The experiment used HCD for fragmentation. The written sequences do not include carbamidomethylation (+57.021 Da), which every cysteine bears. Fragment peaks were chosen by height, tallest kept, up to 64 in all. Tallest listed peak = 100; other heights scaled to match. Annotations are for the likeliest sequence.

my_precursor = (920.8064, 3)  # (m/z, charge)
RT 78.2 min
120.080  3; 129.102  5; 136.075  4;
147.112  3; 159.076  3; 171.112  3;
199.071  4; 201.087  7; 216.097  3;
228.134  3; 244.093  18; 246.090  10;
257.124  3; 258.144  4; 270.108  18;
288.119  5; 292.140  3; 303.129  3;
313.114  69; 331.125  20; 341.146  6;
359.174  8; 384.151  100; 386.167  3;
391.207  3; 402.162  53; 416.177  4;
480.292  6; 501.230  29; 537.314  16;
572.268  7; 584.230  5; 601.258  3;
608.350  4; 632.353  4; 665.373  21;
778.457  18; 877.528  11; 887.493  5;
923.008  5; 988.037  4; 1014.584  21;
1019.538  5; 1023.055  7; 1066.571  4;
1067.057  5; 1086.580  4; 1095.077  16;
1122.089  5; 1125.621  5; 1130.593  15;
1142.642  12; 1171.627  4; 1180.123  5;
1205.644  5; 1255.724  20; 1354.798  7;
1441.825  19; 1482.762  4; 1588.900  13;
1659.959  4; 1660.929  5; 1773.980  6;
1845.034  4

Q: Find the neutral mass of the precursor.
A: Result 2759.397 Da; calc: (m/z − 1.00728) × 3.

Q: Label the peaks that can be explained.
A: 147.112 [y_1 +K], 480.292 [y_4 +PHV], 537.314 [y_5 +G], 608.350 [y_6 +A], 665.373 [y_7 +G], 778.457 [y_8 +L], 877.528 [y_9 +V], 1014.584 [y_10 +H], 1142.642 [y_11 +Q], 1255.724 [y_12 +L], 1354.798 [y_13 +V], 1441.825 [y_14 +S], 1588.900 [y_15 +F], 1773.980 [y_17 +NA], 887.493 [y_17²⁺], 1845.034 [y_18 +A], 923.008 [y_18²⁺], 1023.055 [y_20²⁺ +AE], 1066.571 [y_21²⁺ +S], 1095.077 [y_22²⁺ +G], 1130.593 [y_23²⁺ +A], 1180.123 [y_24²⁺ +V], 244.093 [b_2 +(carb)-AE], 331.125 [b_3 +S], 402.162 [b_4 +A], 501.230 [b_5 +V], 572.268 [b_6 +A], 129.102 [y_1-H2O], 1125.621 [y_11-NH3], 1122.089 [y_23-NH3²⁺], 1171.627 [y_24-NH3²⁺], 313.114 [b_3-H2O], 384.151 [b_4-H2O], 216.097 [a_2], 303.129 [a_3], 159.076 [internal-SA], 171.112 [internal-AV], 201.087 [internal-AE], 228.134 [internal-VAG], 257.124 [internal-ANA], 258.144 [internal-SAV], 270.108 [internal-ESA-H2O], 288.119 [internal-ESA], 292.140 [internal-GPH], 386.167 [internal-AEAN], 391.207 [internal-GPHV], 120.080 [F immonium]

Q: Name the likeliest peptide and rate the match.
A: (carb)-AESAVAGSAEANAFSVLQHVLGAGPHVK [near certain]

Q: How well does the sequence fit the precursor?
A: The calculated m/z is 920.8070, so the error is -0.6 ppm.

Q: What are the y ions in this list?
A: y1, y4, y5, y6, y7, y8, y9, y10, y11, y12, y13, y14, y15, y17, y18, y20, y21, y22, y23 and y24.